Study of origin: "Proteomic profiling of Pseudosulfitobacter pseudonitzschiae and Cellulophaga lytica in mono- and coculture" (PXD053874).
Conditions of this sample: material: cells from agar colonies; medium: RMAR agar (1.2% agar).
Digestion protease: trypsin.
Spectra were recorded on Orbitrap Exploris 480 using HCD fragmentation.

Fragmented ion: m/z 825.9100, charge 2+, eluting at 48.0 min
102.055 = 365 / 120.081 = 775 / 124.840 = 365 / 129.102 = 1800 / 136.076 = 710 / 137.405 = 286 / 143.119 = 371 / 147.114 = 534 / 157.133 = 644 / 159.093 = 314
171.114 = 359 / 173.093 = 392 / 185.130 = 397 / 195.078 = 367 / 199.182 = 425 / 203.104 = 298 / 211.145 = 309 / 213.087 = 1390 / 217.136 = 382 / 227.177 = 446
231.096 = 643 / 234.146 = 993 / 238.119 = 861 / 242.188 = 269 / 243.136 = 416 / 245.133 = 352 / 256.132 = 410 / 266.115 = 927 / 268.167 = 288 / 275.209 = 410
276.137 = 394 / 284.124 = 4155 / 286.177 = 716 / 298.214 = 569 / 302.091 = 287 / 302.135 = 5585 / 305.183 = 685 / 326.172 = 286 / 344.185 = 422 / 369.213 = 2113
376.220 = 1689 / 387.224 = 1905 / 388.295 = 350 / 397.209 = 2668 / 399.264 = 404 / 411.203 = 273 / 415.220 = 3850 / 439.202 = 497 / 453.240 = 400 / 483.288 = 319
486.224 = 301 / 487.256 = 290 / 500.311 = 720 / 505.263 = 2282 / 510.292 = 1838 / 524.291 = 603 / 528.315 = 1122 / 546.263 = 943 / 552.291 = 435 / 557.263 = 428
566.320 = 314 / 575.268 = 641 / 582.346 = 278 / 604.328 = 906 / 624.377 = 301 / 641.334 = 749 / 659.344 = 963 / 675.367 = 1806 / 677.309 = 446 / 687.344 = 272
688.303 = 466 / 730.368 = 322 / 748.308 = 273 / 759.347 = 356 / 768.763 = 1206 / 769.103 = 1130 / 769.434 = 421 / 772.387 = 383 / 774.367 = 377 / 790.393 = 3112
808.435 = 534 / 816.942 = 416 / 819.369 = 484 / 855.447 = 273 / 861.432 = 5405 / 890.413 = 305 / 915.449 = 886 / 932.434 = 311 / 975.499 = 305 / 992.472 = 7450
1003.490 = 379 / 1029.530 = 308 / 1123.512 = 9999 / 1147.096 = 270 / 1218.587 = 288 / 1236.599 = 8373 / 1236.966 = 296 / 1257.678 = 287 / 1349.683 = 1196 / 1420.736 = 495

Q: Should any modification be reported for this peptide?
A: No, there is none to report.

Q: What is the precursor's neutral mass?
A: Computed: 1649.805 Da. Method: (m/z − 1.00728) × 2.

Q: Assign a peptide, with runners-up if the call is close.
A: ETAILMMADAVEAASK
Confidence: 99%

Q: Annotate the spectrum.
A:
ion	m/z
a1	102.055
y1-H2O	129.102
internal-AV-CO	143.119
y1	147.114
internal-AI-CO	157.133
internal-AV	171.114
internal-TA	173.093
internal-AI	185.130
internal-IL-CO	199.182
a2	203.104
b2-H2O	213.087
internal-LM-CO	217.136
internal-IL	227.177
b2	231.096
y2	234.146
internal-LM	245.133
internal-TAI-H2O	268.167
b3-H2O	284.124
internal-TAI	286.177
internal-AIL	298.214
b3	302.135
y3	305.183
y4	376.220
a4	387.224
b4-H2O	397.209
internal-TAIL	399.264
b4	415.220
y5-H2O	487.256
y5	505.263
b5-H2O	510.292
y6	604.328
b6-H2O	641.334
b6	659.344
y7	675.367
b7	790.393
b8	861.432
y10	992.472
y11	1123.512
y12-H2O	1218.587
y12	1236.599
y13	1349.683

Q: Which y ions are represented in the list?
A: y1, y2, y3, y4, y5, y6, y7, y10, y11, y12 and y13.

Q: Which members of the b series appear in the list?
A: b2, b3, b4, b6, b7 and b8.

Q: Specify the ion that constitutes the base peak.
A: The annotation at m/z 1123.512 is y11, which stands for the last 11 residues (MMADAVEAASK), charge 1+.